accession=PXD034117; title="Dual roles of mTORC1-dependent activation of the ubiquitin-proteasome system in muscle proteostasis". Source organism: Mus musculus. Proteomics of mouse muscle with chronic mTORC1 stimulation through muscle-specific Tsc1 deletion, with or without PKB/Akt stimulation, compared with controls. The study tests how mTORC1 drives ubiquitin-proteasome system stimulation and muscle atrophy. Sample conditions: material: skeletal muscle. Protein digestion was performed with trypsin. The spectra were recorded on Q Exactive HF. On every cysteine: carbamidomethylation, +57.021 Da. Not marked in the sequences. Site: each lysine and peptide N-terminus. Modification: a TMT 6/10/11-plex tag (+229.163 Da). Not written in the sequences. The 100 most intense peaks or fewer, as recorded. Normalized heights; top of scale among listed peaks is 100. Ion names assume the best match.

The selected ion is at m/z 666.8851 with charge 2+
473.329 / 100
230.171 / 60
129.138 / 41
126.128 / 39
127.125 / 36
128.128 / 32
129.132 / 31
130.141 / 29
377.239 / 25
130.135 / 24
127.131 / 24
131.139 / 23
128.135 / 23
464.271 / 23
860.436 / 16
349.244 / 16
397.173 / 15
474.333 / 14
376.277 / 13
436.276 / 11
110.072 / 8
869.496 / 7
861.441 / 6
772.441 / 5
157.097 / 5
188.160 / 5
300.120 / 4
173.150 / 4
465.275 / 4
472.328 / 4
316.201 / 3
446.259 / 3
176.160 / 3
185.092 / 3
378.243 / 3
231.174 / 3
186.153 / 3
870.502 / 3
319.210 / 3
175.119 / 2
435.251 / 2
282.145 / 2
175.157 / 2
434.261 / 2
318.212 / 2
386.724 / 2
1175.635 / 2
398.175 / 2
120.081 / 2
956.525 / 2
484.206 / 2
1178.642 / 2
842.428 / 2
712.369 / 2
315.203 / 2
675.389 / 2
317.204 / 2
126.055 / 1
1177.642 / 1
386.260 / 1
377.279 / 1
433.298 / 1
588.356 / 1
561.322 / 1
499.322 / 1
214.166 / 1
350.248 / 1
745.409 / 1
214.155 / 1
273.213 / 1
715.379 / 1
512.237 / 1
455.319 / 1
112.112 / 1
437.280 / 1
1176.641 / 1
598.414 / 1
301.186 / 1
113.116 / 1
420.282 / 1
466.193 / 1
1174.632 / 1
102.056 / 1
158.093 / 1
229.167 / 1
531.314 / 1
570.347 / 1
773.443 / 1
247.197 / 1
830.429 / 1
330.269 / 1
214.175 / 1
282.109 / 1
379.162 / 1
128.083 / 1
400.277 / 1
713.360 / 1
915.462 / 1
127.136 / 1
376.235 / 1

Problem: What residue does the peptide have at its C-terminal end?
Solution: K (lysine).

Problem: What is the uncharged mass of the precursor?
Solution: 1331.756 Da [(m/z − 1.00728) × 2].

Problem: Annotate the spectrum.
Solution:
m/z 376.277: y(1)
m/z 473.329: y(2)
m/z 588.356: y(3)
m/z 675.389: y(4)
m/z 772.441: y(5)
m/z 386.724: y(5)^2+
m/z 869.496: y(6)
m/z 435.251: y(6)^2+
m/z 956.525: y(7)
m/z 377.239: b(1)
m/z 464.271: b(2)
m/z 561.322: b(3)
m/z 745.409: b(5)
m/z 860.436: b(6)
m/z 455.319: y(2)-H2O
m/z 570.347: y(3)-H2O
m/z 446.259: b(2)-H2O
m/z 842.428: b(6)-H2O
m/z 349.244: a(1)
m/z 436.276: a(2)
m/z 157.097: int(SP-CO)
m/z 185.092: int(SP)
m/z 282.109: int(PSD-H2O)
m/z 282.145: int(SPP)
m/z 300.120: int(PSD)
m/z 397.173: int(PPSD)
m/z 120.081: immonium F
m/z 230.171: cleaved tag
m/z 126.128: tag reporter
m/z 127.125: tag reporter
m/z 127.131: tag reporter
m/z 127.136: tag reporter
m/z 128.128: tag reporter
m/z 128.135: tag reporter
m/z 129.132: tag reporter
m/z 129.138: tag reporter
m/z 130.135: tag reporter
m/z 130.141: tag reporter
m/z 131.139: tag reporter
m/z 231.174: cleaved tag M+1
m/z 350.248: a(1) M+1
m/z 377.279: y(1) M+1
m/z 378.243: b(1) M+1
m/z 398.175: int(PPSD) M+1
m/z 437.280: a(2) M+1
m/z 465.275: b(2) M+1
m/z 474.333: y(2) M+1
m/z 773.443: y(5) M+1
m/z 861.441: b(6) M+1
m/z 870.502: y(6) M+1

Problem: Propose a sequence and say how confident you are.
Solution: FSPPSDPK [almost certain]

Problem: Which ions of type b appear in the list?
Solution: b1, b2, b3, b5 and b6.